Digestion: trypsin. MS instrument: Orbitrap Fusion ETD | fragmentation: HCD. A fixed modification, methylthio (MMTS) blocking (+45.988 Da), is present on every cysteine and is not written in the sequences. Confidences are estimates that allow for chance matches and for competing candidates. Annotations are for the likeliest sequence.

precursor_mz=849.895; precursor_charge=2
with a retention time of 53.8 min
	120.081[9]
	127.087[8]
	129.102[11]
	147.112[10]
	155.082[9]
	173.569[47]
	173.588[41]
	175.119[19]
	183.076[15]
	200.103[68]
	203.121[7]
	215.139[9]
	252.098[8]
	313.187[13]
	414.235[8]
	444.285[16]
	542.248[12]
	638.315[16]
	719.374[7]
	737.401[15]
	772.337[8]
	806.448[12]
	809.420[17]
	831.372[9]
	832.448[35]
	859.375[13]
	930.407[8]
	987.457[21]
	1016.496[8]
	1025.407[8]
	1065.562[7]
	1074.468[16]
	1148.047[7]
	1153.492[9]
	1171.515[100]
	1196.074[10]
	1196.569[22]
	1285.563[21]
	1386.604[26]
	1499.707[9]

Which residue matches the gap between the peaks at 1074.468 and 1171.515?
A residue mass of 97.053, that of proline (P), matches the observed gap of 97.047.

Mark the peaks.
147.112 y1 +K; 542.248 y4 +CFV; 772.337 y6 +TE; 859.375 y7 +S; 930.407 y8 +A; 1074.468 y10 +SG; 1171.515 y11 +P; 1285.563 y12 +N; 1386.604 y13 +T; 1499.707 y14 +I; 200.103 b2 +AQ; 313.187 b3 +I; 414.235 b4 +T; 129.102 y1-H2O; 1153.492 y11-H2O; 183.076 b2-NH3; 215.139 int. IT; 120.081 immonium F

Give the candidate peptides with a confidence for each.
- AQITNPSGASTECFVK: 0.99

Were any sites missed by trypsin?
No missed sites.

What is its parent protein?
Filamin-B (Flnb, Q80X90), residues 1268 to 1283.